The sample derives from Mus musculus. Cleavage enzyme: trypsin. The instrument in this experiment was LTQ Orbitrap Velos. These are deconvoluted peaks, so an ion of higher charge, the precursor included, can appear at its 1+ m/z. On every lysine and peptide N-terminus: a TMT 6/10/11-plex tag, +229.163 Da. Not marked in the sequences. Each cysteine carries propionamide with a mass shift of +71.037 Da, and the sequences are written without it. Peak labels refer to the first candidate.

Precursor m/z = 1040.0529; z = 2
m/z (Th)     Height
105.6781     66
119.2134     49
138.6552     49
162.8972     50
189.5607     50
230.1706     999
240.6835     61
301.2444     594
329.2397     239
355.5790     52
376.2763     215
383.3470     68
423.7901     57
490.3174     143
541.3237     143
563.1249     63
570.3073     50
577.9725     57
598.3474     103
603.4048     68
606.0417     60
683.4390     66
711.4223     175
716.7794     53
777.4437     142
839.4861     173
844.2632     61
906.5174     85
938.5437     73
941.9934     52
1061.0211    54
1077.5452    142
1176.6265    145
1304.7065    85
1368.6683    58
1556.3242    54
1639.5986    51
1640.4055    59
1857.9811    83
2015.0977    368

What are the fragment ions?
mz,ion
230.17,tag ion
301.24,a(1)
329.24,b(1)
376.28,y(1)
490.32,y(2)
603.40,y(3)
711.42,b(5)-CH4SO
777.44,y(4)
839.49,b(6)-CH4SO
1077.55,y(7)
1176.63,y(8)
1304.71,y(9)

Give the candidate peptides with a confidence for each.
VM(ox)EGLQVGNECLNK - very strong, 99%

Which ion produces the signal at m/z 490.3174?
The ion y(2) gives the peak at m/z 490.3174; it corresponds to the last 2 residues (NK), charge 1+.

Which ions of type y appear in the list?
y1, y2, y3, y4, y7, y8 and y9.